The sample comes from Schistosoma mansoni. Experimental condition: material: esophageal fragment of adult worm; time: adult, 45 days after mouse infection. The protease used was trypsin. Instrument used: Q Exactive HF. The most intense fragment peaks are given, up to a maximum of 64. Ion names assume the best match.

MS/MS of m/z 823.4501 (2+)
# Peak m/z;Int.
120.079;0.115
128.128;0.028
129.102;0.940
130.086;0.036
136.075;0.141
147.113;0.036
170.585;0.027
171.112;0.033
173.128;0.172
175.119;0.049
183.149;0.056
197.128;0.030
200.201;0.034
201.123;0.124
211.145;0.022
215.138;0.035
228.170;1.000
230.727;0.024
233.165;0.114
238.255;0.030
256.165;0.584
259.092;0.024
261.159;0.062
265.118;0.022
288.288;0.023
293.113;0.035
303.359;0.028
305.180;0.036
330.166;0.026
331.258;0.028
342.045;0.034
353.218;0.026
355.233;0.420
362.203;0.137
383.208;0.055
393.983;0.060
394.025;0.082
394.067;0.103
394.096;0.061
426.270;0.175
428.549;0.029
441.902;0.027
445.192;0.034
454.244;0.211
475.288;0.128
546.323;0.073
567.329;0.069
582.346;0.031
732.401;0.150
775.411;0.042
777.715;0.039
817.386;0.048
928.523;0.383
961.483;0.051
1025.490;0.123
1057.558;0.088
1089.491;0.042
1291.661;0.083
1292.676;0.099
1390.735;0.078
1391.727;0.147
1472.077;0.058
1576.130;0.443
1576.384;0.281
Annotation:
- 147.113: y(1)
- 305.180: y(3)
- 362.203: y(4)
- 475.288: y(5)
- 546.323: y(6)
- 732.401: y(7)
- 928.523: y(9)
- 1057.558: y(10)
- 1291.661: y(12)
- 1390.735: y(13)
- 256.165: b(2)
- 355.233: b(3)
- 426.270: b(4)
- 130.086: y(1)-NH3
- 129.102: a(1)
- 228.170: a(2)
- 171.112: internal VA
- 197.128: internal PV
- 265.118: internal YE-CO
- 293.113: internal YE
- 383.208: internal PVW
- 454.244: internal PVWA
- 567.329: internal PVWAI
- 136.075: imm Y
Putative peptide: [+57.0215]-VVVAYEPVWAIGTGK - 75%
Precursor neutral mass: 1644.886 Da